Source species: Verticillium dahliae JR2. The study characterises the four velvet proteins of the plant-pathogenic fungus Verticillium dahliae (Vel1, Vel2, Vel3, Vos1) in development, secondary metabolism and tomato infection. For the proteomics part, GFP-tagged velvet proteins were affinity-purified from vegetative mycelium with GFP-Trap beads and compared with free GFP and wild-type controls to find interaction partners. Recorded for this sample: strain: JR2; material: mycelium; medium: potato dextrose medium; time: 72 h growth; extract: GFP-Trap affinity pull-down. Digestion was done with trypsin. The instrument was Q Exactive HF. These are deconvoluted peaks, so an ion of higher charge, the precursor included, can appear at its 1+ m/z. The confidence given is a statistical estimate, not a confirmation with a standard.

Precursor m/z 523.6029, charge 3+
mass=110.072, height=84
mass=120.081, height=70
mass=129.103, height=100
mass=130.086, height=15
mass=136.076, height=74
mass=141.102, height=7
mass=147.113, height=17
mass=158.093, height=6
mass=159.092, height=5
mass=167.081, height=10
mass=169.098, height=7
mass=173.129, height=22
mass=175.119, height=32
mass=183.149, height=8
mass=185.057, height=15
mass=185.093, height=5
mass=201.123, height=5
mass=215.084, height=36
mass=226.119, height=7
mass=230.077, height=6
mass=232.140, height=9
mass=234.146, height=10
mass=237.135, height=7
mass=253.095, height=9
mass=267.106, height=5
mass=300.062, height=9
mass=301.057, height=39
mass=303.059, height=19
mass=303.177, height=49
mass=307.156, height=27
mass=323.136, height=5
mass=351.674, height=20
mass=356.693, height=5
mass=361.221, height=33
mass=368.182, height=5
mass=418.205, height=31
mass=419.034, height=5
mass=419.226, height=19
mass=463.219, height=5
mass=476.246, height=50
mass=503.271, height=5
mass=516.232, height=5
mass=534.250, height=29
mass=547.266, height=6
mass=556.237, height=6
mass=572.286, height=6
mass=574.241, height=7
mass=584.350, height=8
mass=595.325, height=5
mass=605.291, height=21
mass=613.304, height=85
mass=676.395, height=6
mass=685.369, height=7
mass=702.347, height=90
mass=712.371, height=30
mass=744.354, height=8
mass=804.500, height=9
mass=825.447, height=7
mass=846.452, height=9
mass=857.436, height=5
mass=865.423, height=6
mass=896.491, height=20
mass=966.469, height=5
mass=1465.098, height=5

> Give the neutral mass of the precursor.
Subtract 1.00728 from the m/z and multiply the result by 3: 1567.787 Da.

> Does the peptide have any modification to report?
Modifications to report: none.

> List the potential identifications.
- DNDKTVALVHDVSR, 0.90

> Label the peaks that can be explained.
110.072 -> imm H, 158.093 -> y1-NH3, 175.119 -> y1, 230.077 -> b2, 307.156 -> y5++, 356.693 -> y6++, 361.221 -> y3, 476.246 -> y4, 556.237 -> b5-H2O, 574.241 -> b5, 613.304 -> y5, 712.371 -> y6, 744.354 -> b7, 825.447 -> y7, 857.436 -> b8, 896.491 -> y8

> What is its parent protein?
Eukaryotic translation initiation factor 3 subunit H (BJF96_g5169, A0A2J8C3E7), residues 134 to 147.

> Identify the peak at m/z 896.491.
The ion y8 accounts for m/z 896.491: the last 8 residues (ALVHDVSR), charge 1+.